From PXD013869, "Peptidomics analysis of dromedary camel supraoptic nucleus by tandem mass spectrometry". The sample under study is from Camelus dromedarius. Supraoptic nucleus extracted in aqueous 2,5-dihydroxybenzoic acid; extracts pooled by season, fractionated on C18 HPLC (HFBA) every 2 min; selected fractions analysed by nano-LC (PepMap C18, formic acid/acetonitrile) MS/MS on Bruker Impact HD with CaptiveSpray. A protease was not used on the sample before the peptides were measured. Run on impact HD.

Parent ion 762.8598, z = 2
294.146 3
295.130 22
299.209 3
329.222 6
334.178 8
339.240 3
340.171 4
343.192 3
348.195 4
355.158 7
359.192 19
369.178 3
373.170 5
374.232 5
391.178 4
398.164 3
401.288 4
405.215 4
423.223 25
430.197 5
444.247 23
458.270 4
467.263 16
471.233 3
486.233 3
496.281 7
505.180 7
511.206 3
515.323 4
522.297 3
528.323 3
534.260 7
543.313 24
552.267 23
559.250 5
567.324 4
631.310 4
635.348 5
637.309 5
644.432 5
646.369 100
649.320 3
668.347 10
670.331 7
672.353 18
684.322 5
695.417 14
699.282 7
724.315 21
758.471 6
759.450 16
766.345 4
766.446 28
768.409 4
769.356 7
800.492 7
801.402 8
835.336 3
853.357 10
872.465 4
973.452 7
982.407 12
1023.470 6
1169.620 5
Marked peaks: y2 295.130 | b3 329.222 | DEK internal 373.170 | y3-H2O 405.215 | y3 423.223 | GDEK internal 430.197 | b4 444.247 | a5 515.323 | y4-H2O 534.260 | b5 543.313 | y4 552.267 | b6 672.353 | y6 724.315 | b7 801.402 | y7-H2O 835.336 | y7 853.357 | b9 973.452 | y8 982.407
Assignment: SLKDVEEGDEKFE
How sure: secure
PTMs: none
Mass error: +3.9 ppm
Explained intensity: 37%
Cleavages seen: 8 of 12
From protein: Ribosome maturation protein SBDS (Cadr_000023798, A0A5N4CWP6)
Position in protein: 238-250
Organism: Camelus dromedarius
Precursor neutral mass: 1523.705 Da